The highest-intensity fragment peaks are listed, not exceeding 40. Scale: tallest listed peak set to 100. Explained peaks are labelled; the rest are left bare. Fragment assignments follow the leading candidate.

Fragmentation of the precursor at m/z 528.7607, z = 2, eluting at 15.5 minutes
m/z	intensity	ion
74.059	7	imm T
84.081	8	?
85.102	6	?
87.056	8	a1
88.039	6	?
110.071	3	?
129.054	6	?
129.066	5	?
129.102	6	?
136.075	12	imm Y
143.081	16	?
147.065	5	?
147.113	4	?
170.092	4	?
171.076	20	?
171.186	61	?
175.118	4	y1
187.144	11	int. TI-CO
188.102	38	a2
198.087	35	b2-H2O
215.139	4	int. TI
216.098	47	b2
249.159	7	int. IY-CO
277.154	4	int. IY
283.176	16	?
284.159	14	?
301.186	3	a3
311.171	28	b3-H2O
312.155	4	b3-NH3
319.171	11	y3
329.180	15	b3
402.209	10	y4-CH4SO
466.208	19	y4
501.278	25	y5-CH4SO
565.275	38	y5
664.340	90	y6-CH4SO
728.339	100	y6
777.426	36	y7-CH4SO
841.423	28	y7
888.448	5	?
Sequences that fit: {"NTIYVM[Oxidation]SGR": 0.99}
Modified residues: oxidation on M6; Monoisotopic mass: 1055.5070 Da; Bonds covered: 6 of 8; From protein: Uncharacterized protein (SMACR_01474, A0A8S8ZUC3); Taxon: Sordaria macrospora; Residues whose order the peaks leave open: N1-T2, S7-G8

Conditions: organism=Sordaria macrospora. Recorded for this sample: strain: R19027 (wild type); genotype: wild type; genome: PRJNA391581; material: mycelium; time: 7 days; medium: BMM liquid medium; method: trypsin digestion, pH 8. Proteolysis: trypsin.